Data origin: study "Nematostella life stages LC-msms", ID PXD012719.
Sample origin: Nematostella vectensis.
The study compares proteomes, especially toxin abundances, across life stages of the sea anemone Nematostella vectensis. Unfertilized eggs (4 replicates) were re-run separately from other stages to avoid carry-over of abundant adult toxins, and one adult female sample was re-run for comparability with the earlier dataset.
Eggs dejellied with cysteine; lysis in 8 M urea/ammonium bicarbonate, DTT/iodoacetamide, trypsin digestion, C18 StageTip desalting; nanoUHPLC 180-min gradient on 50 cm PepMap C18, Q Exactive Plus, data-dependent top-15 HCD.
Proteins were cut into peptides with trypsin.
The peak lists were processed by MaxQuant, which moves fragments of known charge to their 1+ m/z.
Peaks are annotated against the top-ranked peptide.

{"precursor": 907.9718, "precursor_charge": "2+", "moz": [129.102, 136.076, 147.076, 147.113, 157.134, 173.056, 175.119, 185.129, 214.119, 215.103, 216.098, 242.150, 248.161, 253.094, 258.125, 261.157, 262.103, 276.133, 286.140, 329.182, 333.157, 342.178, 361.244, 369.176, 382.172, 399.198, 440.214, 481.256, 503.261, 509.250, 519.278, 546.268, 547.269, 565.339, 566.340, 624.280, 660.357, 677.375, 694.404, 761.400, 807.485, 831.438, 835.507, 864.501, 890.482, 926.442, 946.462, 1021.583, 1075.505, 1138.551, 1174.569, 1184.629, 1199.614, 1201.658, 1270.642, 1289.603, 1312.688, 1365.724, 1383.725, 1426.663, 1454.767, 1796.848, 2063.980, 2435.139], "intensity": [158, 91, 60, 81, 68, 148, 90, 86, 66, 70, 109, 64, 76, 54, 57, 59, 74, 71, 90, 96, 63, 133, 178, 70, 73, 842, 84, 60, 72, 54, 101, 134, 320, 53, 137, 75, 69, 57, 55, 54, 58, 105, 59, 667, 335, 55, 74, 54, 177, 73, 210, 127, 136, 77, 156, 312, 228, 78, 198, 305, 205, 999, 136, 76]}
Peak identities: y2 +GA 147.076; y3 +D 262.103; b2 +LA 185.129; b8 835.507; b11 +GEY 1184.629; b12 +Q 1312.688; b13 +A 1383.725; b14 +A 1454.767; y11-H2O 1075.505; b13-H2O 1365.724; a2 157.134; imm(Y) 136.076
Best candidate: LASTLVHLGEYQAAVDGA (prob. 0.99)
Modified residues: none
Elemental formula: C80H127N21O27
Share of listed intensity explained: 16%
Cleavages seen: 8 of 17
Source protein: Clathrin heavy chain (NEMVEDRAFT_v1g163153, A7RVC0)
Protein positions: 1228-1245
Protein's organism: Nematostella vectensis
Neutral mass: 1813.929 Da
Termini: one end was not made by the enzyme
Residues the ladder does not order: L1-A2, S3-L8, G9-Y11, G17-A18